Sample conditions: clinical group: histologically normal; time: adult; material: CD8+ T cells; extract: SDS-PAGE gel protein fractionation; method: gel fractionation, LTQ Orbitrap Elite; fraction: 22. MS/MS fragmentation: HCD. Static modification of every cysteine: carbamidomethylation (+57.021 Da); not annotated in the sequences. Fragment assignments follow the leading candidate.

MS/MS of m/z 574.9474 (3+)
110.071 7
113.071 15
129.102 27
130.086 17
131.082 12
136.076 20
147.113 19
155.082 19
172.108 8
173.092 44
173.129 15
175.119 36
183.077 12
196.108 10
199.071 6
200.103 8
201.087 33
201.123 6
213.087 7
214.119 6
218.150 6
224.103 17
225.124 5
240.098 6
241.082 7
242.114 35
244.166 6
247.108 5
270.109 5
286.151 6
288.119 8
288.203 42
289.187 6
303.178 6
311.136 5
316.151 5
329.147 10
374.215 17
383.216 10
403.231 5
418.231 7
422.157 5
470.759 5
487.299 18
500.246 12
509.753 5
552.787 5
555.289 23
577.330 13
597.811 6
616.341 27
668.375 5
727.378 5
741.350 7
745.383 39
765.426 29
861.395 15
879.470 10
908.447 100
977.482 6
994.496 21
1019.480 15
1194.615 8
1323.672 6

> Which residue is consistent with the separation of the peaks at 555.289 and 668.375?
They sit 113.086 apart, and that matches leucine or isoleucine (L/I) (residue mass 113.084).

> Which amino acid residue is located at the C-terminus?
Lysine, i.e. K.

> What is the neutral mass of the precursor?
From (m/z − 1.00728) × 3 we get 1721.820 Da.

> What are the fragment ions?
110.071 imm. H, 129.102 y1-H2O, 130.086 y1-NH3, 147.113 y1, 173.092 a2, 183.077 b2-H2O, 201.087 b2, 201.123 y2-NH3, 218.150 y2, 270.109 internal AES-H2O, 288.119 internal AES, 289.187 y3, 311.136 b3-H2O, 316.151 internal SID, 329.147 b3, 374.215 y7-H2O++, 383.216 y7++, 418.231 y4, 555.289 y5, 597.811 y11++, 668.375 y6, 765.426 y7, 879.470 y8, 994.496 y9, 1194.615 y11

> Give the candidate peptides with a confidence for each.
AEQAESIDNPLHEAAK, 99%

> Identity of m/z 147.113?
At m/z 147.113 the ion is y1, which denotes the last residue (K), charge 1+.

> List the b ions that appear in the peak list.
b2 and b3.

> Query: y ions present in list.
y1, y2, y3, y4, y5, y6, y7, y8, y9 and y11.